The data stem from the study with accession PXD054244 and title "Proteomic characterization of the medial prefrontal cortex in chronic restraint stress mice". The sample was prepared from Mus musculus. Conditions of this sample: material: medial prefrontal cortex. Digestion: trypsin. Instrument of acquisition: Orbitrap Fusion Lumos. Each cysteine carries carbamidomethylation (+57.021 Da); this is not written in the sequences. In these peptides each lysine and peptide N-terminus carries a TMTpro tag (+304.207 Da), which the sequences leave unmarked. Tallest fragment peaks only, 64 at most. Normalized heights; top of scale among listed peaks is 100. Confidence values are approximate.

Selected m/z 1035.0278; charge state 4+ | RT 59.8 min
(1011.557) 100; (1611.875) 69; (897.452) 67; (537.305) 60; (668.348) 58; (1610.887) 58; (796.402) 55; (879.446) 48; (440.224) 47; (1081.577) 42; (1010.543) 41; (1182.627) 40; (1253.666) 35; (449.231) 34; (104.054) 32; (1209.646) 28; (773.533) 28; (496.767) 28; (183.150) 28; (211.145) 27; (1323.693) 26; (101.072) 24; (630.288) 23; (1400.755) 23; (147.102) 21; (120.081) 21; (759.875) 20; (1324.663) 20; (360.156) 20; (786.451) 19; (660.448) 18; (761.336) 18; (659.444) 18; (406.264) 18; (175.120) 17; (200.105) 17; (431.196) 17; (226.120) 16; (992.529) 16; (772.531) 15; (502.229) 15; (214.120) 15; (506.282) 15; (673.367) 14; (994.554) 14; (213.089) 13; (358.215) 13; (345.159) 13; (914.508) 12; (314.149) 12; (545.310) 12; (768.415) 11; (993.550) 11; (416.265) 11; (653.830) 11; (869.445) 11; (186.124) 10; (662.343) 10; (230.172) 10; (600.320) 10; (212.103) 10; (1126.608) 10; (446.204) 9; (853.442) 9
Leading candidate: TMMQTLAQNPDFAAQMMVNVPLFAGNPQLQEQLR, confident
PTMs: only the fixed ones
Monoisotopic mass: 4136.0640 Da
Precursor error: +4.4 ppm
Matched intensity: 74%
Bonds covered: 20 of 33
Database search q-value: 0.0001
Organism: Mus musculus
Precursor neutral mass: 4136.082 Da
Order not shown by the fragments: P10-V20, P21-L22, G25-N26, Q32-L33
Fragment assignments: 1011.557 = y8, 897.452 = b5, 537.305 = b2, 668.348 = b3, 1610.887 = y14, 796.402 = b4, 879.446 = b5-H2O, 1081.577 = b7, 1010.543 = b6, 1182.627 = y10, 1253.666 = y11, 104.054 = imm. M, 1209.646 = b8, 183.150 = int PL-CO, 211.145 = int PL, 1323.693 = b9, 101.072 = imm. Q, 630.288 = int PDFAAQ, 1400.755 = y12, 120.081 = imm. F, 360.156 = int PDF, 786.451 = y6, 406.264 = b1, 175.120 = y1, 200.105 = int AQ, 431.196 = int PDFA, 226.120 = int PQ, 992.529 = b6-H2O, 502.229 = int PDFAA, 214.120 = int VN, 506.282 = y8++, 673.367 = y5, 994.554 = y8-NH3, 213.089 = int PD, 358.215 = int PLF, 345.159 = int MVN, 914.508 = y7, 314.149 = int AQN, 545.310 = y4, 768.415 = a4, 993.550 = y8-H2O, 416.265 = y3, 186.124 = int VN-CO, 600.320 = int PLFAGN, 212.103 = int NP